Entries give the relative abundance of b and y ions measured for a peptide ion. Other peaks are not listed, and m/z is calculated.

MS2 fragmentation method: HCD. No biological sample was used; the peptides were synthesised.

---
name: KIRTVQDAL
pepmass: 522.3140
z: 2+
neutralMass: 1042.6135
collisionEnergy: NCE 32
peak_list:
  - [132.1019, 29, "y1"]
  - [203.1390, 18, "y2"]
  - [242.1863, 1, "b2"]
  - [299.7054, 4, "b5²⁺"]
  - [318.1660, 2, "y3"]
  - [363.7347, 15, "b6²⁺"]
  - [398.2874, 4, "b3"]
  - [421.2481, 100, "b7²⁺"]
  - [446.2245, 2, "y4"]
  - [456.7667, 54, "b8²⁺"]
  - [598.4035, 14, "b5"]
  - [726.4621, 27, "b6"]
  - [802.4418, 12, "y7"]
  - [841.4890, 47, "b7"]
  - [912.5261, 22, "b8"]
  - [915.5258, 10, "y8"]

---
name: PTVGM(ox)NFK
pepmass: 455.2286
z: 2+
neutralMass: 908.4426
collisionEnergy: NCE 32
peak_list:
  - [147.1128, 36, "y1"]
  - [199.1077, 65, "b2"]
  - [294.1812, 22, "y2"]
  - [298.1761, 4, "b3"]
  - [355.1976, 4, "b4"]
  - [408.2242, 34, "y3"]
  - [555.2595, 8, "y4"]
  - [612.2810, 84, "y5"]
  - [616.2759, 8, "b6"]
  - [711.3494, 87, "y6"]
  - [812.3971, 100, "y7"]

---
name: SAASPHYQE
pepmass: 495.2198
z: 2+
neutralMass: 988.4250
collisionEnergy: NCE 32
peak_list:
  - [148.0604, 9, "y1"]
  - [159.0764, 100, "b2"]
  - [230.1135, 20, "b3"]
  - [317.1456, 2, "b4"]
  - [439.1823, 9, "y3"]
  - [551.2573, 4, "b6"]
  - [576.2413, 34, "y4"]
  - [673.2940, 62, "y5"]
  - [760.3260, 21, "y6"]
  - [831.3632, 44, "y7"]
  - [902.4003, 5, "y8"]

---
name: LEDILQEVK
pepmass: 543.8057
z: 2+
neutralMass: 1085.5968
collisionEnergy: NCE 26
peak_list:
  - [147.1128, 5, "y1"]
  - [243.1339, 45, "b2"]
  - [246.1812, 4, "y2"]
  - [358.1609, 21, "b3"]
  - [375.2238, 5, "y3"]
  - [471.2449, 7, "b4"]
  - [487.2637, 1, "y8²⁺"]
  - [503.2824, 11, "y4"]
  - [584.3290, 3, "b5"]
  - [616.3665, 29, "y5"]
  - [729.4505, 13, "y6"]
  - [841.4302, 1, "b7"]
  - [844.4775, 100, "y7"]
  - [940.4986, 1, "b8"]
  - [973.5201, 23, "y8"]

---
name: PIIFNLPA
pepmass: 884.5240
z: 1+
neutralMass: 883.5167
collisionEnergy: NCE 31
peak_list:
  - [187.1077, 34, "y2"]
  - [211.1441, 100, "b2"]
  - [300.1918, 10, "y3"]
  - [324.2282, 89, "b3"]
  - [471.2966, 30, "b4"]
  - [585.3395, 85, "b5"]
  - [698.4236, 68, "b6"]